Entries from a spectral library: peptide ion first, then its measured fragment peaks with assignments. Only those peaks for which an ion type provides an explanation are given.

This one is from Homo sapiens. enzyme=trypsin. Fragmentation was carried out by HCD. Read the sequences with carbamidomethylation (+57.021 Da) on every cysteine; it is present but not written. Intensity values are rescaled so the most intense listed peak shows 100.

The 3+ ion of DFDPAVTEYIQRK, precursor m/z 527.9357
(120.081,12) (imm(F))
(129.102,7) (y1-H2O)
(130.086,3) (y1-NH3)
(136.076,4) (imm(Y))
(141.102,13) (PA-CO internal)
(143.118,3) (AV-CO internal)
(147.113,4) (y1)
(169.097,24) (PA internal)
(171.113,2) (AV internal)
(173.129,2) (VT-CO internal)
(183.113,2) (VT-H2O internal)
(185.092,7) (DP-CO internal)
(201.123,3) (VT internal)
(213.087,12) (DP internal)
(231.098,3) (TE internal)
(235.108,100) (a2)
(245.092,4) (b2-H2O)
(263.103,18) (b2)
(268.166,7) (PAV internal)
(284.124,29) (DPA internal)
(303.213,2) (y2)
(354.212,2) (y5^2)
(369.212,2) (PAVT internal)
(378.129,5) (b3)
(383.192,5) (DPAV internal)
(402.226,3) (y10^3)
(414.245,2) (y3-NH3)
(431.271,6) (y3)
(469.259,7) (y7^2)
(518.793,3) (y8^2)
(519.290,3) (y8^2 isotope)
(544.357,10) (y4)
(554.311,4) (y9^2)
(602.838,11) (y10^2)
(707.420,18) (y5)
(818.450,2) (y6-H2O)
(836.462,14) (y6)
(919.499,2) (y7-H2O)
(920.487,3) (y7-NH3)
(937.510,45) (y7)
(1019.557,2) (y8-NH3)
(1036.578,19) (y8)
(1107.615,11) (y9)
Confidence: 0.99

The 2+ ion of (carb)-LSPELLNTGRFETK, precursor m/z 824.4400
(120.081,30) (imm(F))
(129.103,87) (a1)
(130.086,24) (y1-NH3)
(147.113,39) (y1)
(157.097,61) (b1)
(185.092,9) (SP internal)
(199.107,29) (PE-CO internal)
(227.103,100) (PE internal)
(230.150,8) (y2-H2O)
(244.129,7) (b2)
(248.161,36) (y2)
(296.126,6) (SPE-H2O internal)
(314.135,29) (SPE internal)
(340.186,44) (PEL internal)
(427.219,14) (SPEL internal)
(470.227,14) (b4)
(645.341,18) (y11-H2O^2)
(702.878,67) (y12^2)
(737.398,14) (y6)
(746.397,16) (y13^2)
(838.442,22) (y7)
(952.485,81) (y8)
(1065.570,72) (y9)
(1178.647,38) (y10)
(1307.701,14) (y11)
(1404.746,23) (y12)
Confidence: 0.99